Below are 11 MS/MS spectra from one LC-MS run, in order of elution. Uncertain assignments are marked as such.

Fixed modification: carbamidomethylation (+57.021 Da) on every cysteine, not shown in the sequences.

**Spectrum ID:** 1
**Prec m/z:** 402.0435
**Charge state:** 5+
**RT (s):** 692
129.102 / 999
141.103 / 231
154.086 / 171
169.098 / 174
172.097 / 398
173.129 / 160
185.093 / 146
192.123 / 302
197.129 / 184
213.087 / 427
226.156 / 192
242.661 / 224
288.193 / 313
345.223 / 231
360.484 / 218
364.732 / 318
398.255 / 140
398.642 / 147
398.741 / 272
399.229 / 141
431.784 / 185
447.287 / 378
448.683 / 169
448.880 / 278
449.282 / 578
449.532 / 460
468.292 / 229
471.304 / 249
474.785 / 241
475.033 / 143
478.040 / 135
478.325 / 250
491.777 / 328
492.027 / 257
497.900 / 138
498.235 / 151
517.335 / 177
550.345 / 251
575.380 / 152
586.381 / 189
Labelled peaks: 586.38 y11++, 447.29 y13+++ +PA, 213.09 b2 +PD, 129.10 y1-H2O, 185.09 a2, 398.64 precursor-NH3^5
Possible peptides: {"PDPAKSAPAPKKGSKKAVTK": 0.60}

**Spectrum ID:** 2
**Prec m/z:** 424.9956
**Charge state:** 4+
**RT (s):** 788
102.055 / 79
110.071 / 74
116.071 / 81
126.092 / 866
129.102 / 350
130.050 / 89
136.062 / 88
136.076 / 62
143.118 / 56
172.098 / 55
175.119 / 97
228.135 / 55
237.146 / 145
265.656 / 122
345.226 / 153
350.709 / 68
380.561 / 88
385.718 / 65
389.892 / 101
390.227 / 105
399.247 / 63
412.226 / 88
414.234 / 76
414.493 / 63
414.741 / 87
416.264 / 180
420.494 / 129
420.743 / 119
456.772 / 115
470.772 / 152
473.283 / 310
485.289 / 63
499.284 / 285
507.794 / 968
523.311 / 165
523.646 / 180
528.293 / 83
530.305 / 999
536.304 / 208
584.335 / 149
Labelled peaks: 175.12 y1 +R, 416.26 y4 +VAA, 473.28 y5 +G, 237.15 y5++, 530.31 y6 +G, 265.66 y6++, 228.14 b3 +LGG, 528.29 y11-NH3++, 143.12 a2, 420.49 precursor-H2O++++, 420.74 precursor-NH3++++
Possible peptides: {"LGGVLGGAGQFPLGGVAAR": 0.90}
Modifications: none; Calculated monoisotopic mass: 1695.9420 Da; Bond coverage: 5 of 18; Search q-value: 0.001; Protein: Elastin (ELN, P15502); Organism: Homo sapiens

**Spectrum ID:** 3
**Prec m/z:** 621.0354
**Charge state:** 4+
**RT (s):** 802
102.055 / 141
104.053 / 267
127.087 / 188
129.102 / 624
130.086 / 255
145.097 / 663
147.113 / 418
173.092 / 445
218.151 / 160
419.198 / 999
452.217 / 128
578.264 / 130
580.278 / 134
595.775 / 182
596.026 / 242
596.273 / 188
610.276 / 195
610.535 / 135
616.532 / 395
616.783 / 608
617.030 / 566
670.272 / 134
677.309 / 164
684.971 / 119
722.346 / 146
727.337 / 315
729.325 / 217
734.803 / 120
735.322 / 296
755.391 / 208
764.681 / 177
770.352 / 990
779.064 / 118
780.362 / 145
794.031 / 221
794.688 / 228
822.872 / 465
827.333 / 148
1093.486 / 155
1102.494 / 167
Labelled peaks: 147.11 y1 +K, 452.22 y4 +SSM, 419.20 y7++ +NRD, 670.27 y11++, 734.80 y12++ +E, 827.33 y14++ +GQ, 727.34 y18+++, 770.35 y19+++ +E, 794.03 y20+++ +A, 595.78 y20++++, 173.09 b2 +TA, 822.87 b14++, 677.31 b17+++ +NRD, 1102.49 b19++ +SS, 735.32 b19+++, 129.10 y1-H2O, 130.09 y1-NH3, 1093.49 b19-H2O++, 145.10 a2, 616.53 precursor-H2O++++, 616.78 precursor-NH3++++, 102.06 imm(E), 104.05 imm(M), 596.03 y20++++ 13C, 596.27 y20++++ 13C2, 617.03 precursor-NH3++++ 13C
Possible peptides: {"TAEKRLEGQEEEEDNRDSSMK": 0.99}
Modifications: none; Calculated monoisotopic mass: 2480.1085 Da; Bond coverage: 10 of 20; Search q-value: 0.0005; Protein: Chromogranin-A (CHGA, P10645); Organism: Homo sapiens

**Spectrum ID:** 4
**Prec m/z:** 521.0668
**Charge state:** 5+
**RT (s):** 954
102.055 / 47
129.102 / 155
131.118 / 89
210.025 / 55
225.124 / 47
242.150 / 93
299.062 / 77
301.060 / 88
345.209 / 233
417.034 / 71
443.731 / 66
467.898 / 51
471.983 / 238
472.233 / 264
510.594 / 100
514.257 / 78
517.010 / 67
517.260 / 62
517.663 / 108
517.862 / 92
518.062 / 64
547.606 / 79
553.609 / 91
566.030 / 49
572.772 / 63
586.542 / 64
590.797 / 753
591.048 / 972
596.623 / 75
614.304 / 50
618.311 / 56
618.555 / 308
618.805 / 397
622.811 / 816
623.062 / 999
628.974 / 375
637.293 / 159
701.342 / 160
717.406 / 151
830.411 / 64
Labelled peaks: 443.73 y8++, 572.77 y10++ +EE, 637.29 y11++ +E, 701.34 y12++ +K, 467.90 y12+++, 510.59 y13+++ +K, 553.61 y14+++ +E, 596.62 y15+++ +E, 628.97 y16+++ +P, 242.15 b2 +LQ, 717.41 b6, 225.12 b2-NH3, 517.66 precursor-NH3^5, 102.06 imm(E), 517.86 precursor-NH3^5 13C, 518.06 precursor-NH3^5 13C2
Possible peptides: {"LQVRGYPEEKKEEEGSANRRPE": 0.90}
Modifications: none; Calculated monoisotopic mass: 2600.2943 Da; Bond coverage: 9 of 21; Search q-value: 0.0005; Protein: Chromogranin-A (CHGA, P10645); Organism: Homo sapiens

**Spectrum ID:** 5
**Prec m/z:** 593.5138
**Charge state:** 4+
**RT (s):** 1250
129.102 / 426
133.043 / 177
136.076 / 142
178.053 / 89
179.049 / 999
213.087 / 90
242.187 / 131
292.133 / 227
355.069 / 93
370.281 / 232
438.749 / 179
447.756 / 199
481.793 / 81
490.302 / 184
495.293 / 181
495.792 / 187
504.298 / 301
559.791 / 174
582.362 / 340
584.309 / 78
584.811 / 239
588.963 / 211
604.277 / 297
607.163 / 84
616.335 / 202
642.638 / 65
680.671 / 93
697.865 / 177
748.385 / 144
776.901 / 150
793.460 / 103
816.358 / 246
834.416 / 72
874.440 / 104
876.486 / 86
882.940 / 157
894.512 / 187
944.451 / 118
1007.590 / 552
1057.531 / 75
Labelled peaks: 748.39 y6, 876.49 y7 +K, 559.79 y9++ +NQ, 616.34 y10++ +L, 697.87 y11++ +Y, 776.90 y13++ +GT, 834.42 y14++ +D, 882.94 y15++ +P, 588.96 y15+++, 607.16 b5, 129.10 y1-H2O, 133.04 imm(C(cam)), 136.08 imm(Y)
Possible peptides: {"DGCNCPDGTYLNQKGECVRK": 0.90}
Modifications: only the fixed ones; Calculated monoisotopic mass: 2370.0151 Da; Bond coverage: 8 of 19; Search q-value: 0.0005; Protein: Mucin-6 (MUC6, Q6W4X9); Organism: Homo sapiens

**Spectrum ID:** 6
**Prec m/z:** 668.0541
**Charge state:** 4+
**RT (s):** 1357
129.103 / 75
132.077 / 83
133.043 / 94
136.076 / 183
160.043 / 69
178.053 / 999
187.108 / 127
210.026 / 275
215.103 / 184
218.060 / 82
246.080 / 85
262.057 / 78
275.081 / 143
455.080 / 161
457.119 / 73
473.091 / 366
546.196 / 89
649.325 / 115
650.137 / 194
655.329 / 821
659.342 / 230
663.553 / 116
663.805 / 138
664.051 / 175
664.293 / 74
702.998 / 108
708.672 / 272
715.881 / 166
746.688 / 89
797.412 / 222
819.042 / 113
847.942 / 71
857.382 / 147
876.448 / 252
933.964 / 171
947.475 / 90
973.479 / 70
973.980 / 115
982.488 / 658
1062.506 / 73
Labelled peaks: 947.48 y8, 659.34 y11++ +NQK, 715.88 y12++ +L, 797.41 y13++ +Y, 847.94 y14++ +T, 876.45 y15++ +G, 933.96 y16++ +D, 982.49 y17++ +P, 655.33 y17+++, 1062.51 y18++ +C, 708.67 y18+++, 746.69 y19+++ +N, 819.04 y21+++ +GC, 857.38 y22+++ +D, 215.10 b2 +VD, 546.20 b5 +GCN, 973.48 y17-H2O++, 973.98 y17-NH3++, 187.11 a2, 663.55 precursor-H2O++++, 218.06 internal GC, 275.08 internal CN, 133.04 imm(C(cam)), 136.08 imm(Y), 663.81 precursor-H2O++++ 13C, 664.05 precursor-H2O++++ 13C2
Possible peptides: {"VDGCNCPDGTYLNQKGECVRKAQ": 0.99}
Modifications: only the fixed ones; Calculated monoisotopic mass: 2668.1792 Da; Bond coverage: 12 of 22; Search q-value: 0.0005; Protein: Mucin-6 (MUC6, Q6W4X9); Organism: Homo sapiens

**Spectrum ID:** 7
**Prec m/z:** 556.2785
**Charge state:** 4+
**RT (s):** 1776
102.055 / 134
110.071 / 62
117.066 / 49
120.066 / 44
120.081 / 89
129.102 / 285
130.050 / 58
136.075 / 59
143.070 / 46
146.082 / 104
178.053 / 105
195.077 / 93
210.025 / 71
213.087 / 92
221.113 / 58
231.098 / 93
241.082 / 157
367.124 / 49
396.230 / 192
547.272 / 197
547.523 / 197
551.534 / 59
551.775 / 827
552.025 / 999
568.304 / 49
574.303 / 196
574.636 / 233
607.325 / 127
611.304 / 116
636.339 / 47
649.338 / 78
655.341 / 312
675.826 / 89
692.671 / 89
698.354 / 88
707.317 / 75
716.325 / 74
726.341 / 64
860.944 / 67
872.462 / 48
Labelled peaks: 396.23 y6++, 611.30 y9++ +WED, 675.83 y10++ +E, 655.34 y15+++, 698.35 y16+++ +E, 872.46 b7, 716.33 b11++, 692.67 b16+++, 129.10 y1-H2O, 241.08 b2-H2O, 726.34 b6-H2O, 707.32 b11-H2O++, 102.06 a1, 231.10 a2, 551.78 precursor-H2O++++, 552.03 precursor-NH3++++
Possible peptides: {"EEERLSKEWEDSKRWSK": 0.90}
Modifications: none; Calculated monoisotopic mass: 2221.0764 Da; Bond coverage: 6 of 16; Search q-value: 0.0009; Protein: Chromogranin-A (CHGA, P10645); Organism: Homo sapiens

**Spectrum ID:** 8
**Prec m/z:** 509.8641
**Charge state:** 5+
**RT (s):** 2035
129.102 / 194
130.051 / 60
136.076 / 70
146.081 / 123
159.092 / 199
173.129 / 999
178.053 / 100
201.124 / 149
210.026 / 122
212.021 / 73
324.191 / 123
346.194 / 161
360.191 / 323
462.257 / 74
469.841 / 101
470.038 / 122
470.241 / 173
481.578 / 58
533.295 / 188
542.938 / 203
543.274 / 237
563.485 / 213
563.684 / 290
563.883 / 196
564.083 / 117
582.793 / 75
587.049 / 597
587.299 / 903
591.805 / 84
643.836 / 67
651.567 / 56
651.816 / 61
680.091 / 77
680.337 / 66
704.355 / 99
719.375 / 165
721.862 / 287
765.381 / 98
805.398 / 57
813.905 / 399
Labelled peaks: 324.19 y6++, 470.24 y8++ +YE, 591.81 y10++ +KD, 721.86 y12++ +PY, 481.58 y12+++, 765.38 y13++ +S, 813.91 y14++ +P, 542.94 y14+++, 469.84 y20^5, 201.12 b2 +SI, 582.79 y10-H2O++, 805.40 y14-NH3++, 173.13 a2, 462.26 internal PRAH, 533.30 internal PRAHA, 719.38 internal PRAHAW, 136.08 imm(Y), 159.09 imm(W), 470.04 y20^5 13C, 543.27 y14+++ 13C
Possible peptides: {"SIPRAHAWPSPYKDYEVKKEGS": 0.90}
Modifications: none; Calculated monoisotopic mass: 2544.2761 Da; Bond coverage: 7 of 21; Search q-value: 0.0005; Protein: Retinoic acid-induced protein 3 (GPRC5A, Q8NFJ5); Organism: Homo sapiens

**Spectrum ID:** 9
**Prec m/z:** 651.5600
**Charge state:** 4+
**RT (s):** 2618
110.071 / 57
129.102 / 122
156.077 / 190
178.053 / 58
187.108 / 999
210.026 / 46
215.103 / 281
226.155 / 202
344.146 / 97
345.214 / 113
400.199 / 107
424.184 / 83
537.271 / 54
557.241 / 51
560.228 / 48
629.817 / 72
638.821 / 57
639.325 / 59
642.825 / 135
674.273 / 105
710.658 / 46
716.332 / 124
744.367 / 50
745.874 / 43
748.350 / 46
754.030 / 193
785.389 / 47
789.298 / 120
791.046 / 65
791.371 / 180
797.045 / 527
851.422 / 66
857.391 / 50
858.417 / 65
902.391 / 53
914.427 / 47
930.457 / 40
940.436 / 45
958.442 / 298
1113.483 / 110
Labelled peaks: 156.08 y1 +H, 400.20 y3 +PF, 560.23 y4 +C, 674.27 y5 +N, 789.30 y6 +D, 902.39 y7 +L, 1113.48 y9 +PN, 557.24 y9++, 716.33 y18+++, 754.03 y19+++ +L, 797.05 y20+++ +E, 215.10 b2 +DV, 344.15 b3 +E, 745.87 b13++, 851.42 b15++ +PN, 857.39 y14-H2O++, 958.44 y16-H2O++, 785.39 b14-H2O++, 187.11 a2, 110.07 imm(H)
Possible peptides: {"DVELGRTTCTKTQPNLDNCPFH": 0.90}
Modifications: only the fixed ones; Calculated monoisotopic mass: 2602.1904 Da; Bond coverage: 10 of 21; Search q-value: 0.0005; Protein: Cystatin-C (CST3, P01034); Organism: Homo sapiens

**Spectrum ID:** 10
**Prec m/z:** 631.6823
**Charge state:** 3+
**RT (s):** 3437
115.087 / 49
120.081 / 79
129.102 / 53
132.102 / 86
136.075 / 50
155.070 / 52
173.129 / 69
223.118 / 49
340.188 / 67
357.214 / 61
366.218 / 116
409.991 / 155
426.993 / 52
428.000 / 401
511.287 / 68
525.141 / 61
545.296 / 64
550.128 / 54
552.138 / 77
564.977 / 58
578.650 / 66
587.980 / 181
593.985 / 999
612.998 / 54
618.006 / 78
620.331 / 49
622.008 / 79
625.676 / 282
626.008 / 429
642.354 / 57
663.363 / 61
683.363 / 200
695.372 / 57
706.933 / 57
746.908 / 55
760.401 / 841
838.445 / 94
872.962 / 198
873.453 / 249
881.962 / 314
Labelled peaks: 132.10 y1 +L, 357.21 y3 +PQ, 511.29 y5 +PG, 695.37 y13++, 564.98 y15+++ +FR, 593.99 y16+++ +S, 366.22 b6++, 663.36 b11++, 340.19 y3-NH3, 838.45 y15-NH3++, 881.96 y16-NH3++, 683.36 b12-NH3++, 760.40 b14-NH3++, 872.96 b16-NH3++, 173.13 a2, 625.68 precursor-H2O+++, 626.01 precursor-NH3+++, 120.08 imm(F), 136.08 imm(Y)
Possible peptides: {"LSFRARAYGFRGPGPQL": 0.90}
Modifications: none; Calculated monoisotopic mass: 1892.0169 Da; Bond coverage: 8 of 16; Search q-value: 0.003; Protein: Chromogranin-A (CHGA, P10645); Organism: Homo sapiens

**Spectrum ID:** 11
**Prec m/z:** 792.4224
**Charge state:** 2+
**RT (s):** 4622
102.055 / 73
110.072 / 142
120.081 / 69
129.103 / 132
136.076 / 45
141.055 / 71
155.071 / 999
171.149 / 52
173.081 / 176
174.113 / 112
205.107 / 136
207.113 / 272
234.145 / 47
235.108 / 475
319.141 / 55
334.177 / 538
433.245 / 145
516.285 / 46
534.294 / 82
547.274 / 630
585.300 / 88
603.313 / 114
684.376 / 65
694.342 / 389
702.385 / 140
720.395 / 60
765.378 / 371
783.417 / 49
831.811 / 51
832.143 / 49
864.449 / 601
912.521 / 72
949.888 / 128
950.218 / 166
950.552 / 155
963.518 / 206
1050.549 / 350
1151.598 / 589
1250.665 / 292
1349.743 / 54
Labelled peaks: 234.15 y2 +SK, 547.27 y5 +PTD, 694.34 y6 +F, 765.38 y7 +A, 864.45 y8 +V, 963.52 y9 +V, 1050.55 y10 +S, 1151.60 y11 +T, 1250.67 y12 +V, 1349.74 y13 +V, 235.11 b2 +SF, 334.18 b3 +V, 433.25 b4 +V, 534.29 b5 +T, 720.40 b7 +SV, 129.10 y1-H2O, 516.29 b5-H2O, 603.31 b6-H2O, 702.39 b7-H2O, 207.11 a2, 783.42 precursor-H2O++, 120.08 imm(F)
Possible peptides: {"SFVVTSVVAFPTDSK": 0.99}
Modifications: none; Calculated monoisotopic mass: 1582.8243 Da; Bond coverage: 10 of 14; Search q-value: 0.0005; Protein: Suppressor of tumorigenicity 14 protein (ST14, Q9Y5Y6); Organism: Homo sapiens

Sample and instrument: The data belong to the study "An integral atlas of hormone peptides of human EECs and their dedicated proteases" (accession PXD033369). The biological material was derived from Homo sapiens. Human ileum-derived organoids with doxycycline-inducible NEUROG3 were differentiated into enteroendocrine cells to study prohormone processing. CRISPR-Cas9 knockouts of hormone-processing proteases (PCSK1, PCSK2, PCSK1/PCSK2, CPE, CPB1 and others) were compared with parental and wild-type sibling clones by peptidomics of intracellular lysates and stimulated secretomes, in technical triplicates. Sample conditions: genotype: wild type. Data were acquired on peptides that had not been treated with a protease. Analysis was carried out on Orbitrap Exploris 480.